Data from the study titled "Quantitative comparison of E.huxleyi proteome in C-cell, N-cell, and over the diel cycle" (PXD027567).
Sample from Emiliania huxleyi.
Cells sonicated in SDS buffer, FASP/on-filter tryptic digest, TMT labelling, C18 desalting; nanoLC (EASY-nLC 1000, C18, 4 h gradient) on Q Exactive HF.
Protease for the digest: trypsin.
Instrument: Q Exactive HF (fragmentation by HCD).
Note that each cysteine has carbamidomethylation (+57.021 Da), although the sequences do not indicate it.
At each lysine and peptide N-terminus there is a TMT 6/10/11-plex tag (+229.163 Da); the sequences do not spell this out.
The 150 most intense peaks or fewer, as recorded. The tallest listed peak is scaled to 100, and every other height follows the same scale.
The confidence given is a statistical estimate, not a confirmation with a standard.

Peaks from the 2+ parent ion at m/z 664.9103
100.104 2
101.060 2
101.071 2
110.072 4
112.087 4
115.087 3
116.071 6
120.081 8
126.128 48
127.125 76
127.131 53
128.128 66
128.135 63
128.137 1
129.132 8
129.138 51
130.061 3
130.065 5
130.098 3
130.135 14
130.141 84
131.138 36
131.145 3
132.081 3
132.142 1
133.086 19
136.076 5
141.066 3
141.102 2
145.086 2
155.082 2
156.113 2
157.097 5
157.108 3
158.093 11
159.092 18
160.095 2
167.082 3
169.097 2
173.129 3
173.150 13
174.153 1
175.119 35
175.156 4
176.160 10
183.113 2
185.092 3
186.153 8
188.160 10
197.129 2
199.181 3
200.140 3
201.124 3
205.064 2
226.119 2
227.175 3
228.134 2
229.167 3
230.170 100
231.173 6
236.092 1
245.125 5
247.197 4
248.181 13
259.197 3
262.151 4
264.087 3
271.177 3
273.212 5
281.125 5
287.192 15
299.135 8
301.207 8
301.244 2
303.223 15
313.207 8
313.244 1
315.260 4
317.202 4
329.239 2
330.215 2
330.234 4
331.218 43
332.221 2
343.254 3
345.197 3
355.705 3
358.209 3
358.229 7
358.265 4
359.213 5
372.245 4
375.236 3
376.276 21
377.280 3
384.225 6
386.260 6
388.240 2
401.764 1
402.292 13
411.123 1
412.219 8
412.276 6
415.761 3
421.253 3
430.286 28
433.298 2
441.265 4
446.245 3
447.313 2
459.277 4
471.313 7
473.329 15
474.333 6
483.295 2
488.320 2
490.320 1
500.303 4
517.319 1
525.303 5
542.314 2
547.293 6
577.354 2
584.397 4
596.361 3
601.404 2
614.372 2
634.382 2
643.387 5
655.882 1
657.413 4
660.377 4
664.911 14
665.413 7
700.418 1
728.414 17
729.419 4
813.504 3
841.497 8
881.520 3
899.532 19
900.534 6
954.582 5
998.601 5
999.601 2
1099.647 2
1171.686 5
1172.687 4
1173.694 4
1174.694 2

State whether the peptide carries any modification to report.
Modifications to report: none.

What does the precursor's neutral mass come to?
The calculation (m/z − 1.00728) × 2 returns 1327.806 Da.

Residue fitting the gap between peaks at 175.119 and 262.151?
The peaks are 87.032 apart, matching serine (S) with residue mass 87.032.

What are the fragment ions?
y1 +R 175.119; y2 +S 262.151; y3 +L 375.236; y4 +L 488.320; y5 +I 601.404; y5²⁺ 301.207; y6²⁺ +N 358.229; y8 +PS 899.532; y9 +V 998.601; b1 +T 331.218; b2 +V 430.286; b4 +PS 614.372; b5 +N 728.414; b6 +I 841.497; b7 +L 954.582; y1-H2O 157.108; y1-NH3 158.093; y2-NH3 245.125; y3-NH3 358.209; y8-H2O 881.520; y8-H2O²⁺ 441.265; b2-H2O 412.276; b4-H2O 596.361; a1 303.223; a2 402.292; a5 700.418; a6 813.504; parent²⁺ 664.911; PSN-H2O internal 281.125; PSN internal 299.135; PSNI internal 412.219; PSNIL internal 525.303; imm R-NH3 112.087; whole tag 230.170; tag reporter 126.128; tag reporter 127.125; tag reporter 127.131; tag reporter 128.128; tag reporter 128.135; tag reporter 128.137; tag reporter 129.132; tag reporter 129.138; tag reporter 130.135; tag reporter 130.141; tag reporter 131.138; tag reporter 131.145; tag reporter isotope 132.142; whole tag isotope 231.173; b1 isotope 332.221; parent²⁺ isotope 665.413; b5 isotope 729.419; y8 isotope 900.534; y9 isotope 999.601

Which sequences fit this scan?
TVPSNILLSR
Match confidence: 99%
Alternative assignments: none found

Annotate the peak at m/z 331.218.
At m/z 331.218 the ion is b1, which denotes the first residue (T), charge 1+.

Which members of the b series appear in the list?
b1, b2, b4, b5, b6 and b7.

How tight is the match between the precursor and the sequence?
Error +2.6 ppm vs. calculated m/z 664.9086.

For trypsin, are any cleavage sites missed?
No missed cleavages.